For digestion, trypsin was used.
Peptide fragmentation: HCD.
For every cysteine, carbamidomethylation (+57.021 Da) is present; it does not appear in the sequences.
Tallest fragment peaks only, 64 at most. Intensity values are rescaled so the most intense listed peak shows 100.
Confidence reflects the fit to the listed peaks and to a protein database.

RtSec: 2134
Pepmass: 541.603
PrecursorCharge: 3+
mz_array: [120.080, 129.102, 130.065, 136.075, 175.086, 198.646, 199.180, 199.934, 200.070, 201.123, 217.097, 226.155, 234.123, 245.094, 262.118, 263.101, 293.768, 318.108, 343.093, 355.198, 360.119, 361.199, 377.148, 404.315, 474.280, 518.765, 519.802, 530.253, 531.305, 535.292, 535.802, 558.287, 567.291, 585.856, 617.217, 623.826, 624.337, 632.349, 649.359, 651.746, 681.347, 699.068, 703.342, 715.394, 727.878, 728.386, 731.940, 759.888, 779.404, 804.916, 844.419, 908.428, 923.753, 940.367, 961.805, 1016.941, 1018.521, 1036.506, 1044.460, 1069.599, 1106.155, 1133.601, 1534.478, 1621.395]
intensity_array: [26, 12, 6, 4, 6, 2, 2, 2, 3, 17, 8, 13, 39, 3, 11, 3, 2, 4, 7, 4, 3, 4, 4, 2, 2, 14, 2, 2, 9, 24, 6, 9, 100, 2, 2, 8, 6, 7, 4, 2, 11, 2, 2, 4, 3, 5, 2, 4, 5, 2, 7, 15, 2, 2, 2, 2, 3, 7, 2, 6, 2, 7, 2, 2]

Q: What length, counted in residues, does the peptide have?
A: The peptide is 13 residues long.

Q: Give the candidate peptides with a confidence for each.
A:
1) NFDIPKEM[Oxidation]TGIWR	confident

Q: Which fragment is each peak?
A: 567.291 -> y9(2+) | 234.123 -> a2 | 120.080 -> imm F | 535.292 -> y9-64(2+) | 908.428 -> y7 | 518.765 -> y8(2+) | 226.155 -> int. PK | 681.347 -> y11(2+) | 262.118 -> b2 | 531.305 -> y4 | 558.287 -> y9-18(2+) | 623.826 -> y10(2+) | 844.419 -> b7 | 632.349 -> y5 | 377.148 -> b3 | 361.199 -> y2 | 355.198 -> int. PKE | 263.101 -> int. FD | 245.094 -> b2-17 | 360.119 -> b3-17 | 1018.521 -> y8-18 | 474.280 -> y3

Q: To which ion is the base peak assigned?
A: The ion observed at m/z 567.291 is y9(2+). It represents the last 9 residues (PKEMTGIWR), charge 2+.